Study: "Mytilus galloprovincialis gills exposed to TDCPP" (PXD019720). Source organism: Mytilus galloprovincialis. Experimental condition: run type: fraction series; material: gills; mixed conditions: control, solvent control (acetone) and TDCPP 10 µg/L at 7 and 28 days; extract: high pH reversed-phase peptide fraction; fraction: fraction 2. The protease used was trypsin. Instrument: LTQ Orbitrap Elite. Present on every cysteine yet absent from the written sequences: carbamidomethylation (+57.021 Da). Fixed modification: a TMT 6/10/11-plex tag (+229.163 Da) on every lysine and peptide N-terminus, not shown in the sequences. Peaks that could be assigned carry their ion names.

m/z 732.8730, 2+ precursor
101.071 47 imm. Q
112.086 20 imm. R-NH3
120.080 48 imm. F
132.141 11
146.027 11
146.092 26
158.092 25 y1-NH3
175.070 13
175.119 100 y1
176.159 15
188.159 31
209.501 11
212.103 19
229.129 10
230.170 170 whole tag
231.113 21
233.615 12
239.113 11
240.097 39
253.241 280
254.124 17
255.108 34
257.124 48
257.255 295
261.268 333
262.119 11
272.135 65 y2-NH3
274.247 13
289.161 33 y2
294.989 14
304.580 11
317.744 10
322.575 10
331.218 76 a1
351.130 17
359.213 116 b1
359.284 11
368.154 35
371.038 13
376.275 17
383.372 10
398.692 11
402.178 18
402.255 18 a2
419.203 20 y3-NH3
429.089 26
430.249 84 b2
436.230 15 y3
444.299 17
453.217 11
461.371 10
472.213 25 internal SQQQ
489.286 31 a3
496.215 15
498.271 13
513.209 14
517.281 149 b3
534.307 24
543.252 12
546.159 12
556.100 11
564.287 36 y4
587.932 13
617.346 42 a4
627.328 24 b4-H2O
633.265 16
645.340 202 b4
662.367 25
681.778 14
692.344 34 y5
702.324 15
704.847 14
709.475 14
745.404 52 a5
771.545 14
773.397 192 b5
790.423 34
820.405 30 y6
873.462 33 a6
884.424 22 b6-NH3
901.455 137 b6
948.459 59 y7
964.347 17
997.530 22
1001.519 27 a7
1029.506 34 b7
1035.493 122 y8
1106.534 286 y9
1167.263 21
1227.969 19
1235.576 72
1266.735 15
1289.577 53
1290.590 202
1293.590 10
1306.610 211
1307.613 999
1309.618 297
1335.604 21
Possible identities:
- EASQQQQFNR (almost certain, 99%)
Modified residues: only the fixed ones; Calculated monoisotopic mass: 1463.7320 Da; Mass error: -0.4 ppm; Matched intensity: 39%; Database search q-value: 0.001; Observed mass: 1463.731 Da; Residues the ladder does not order: none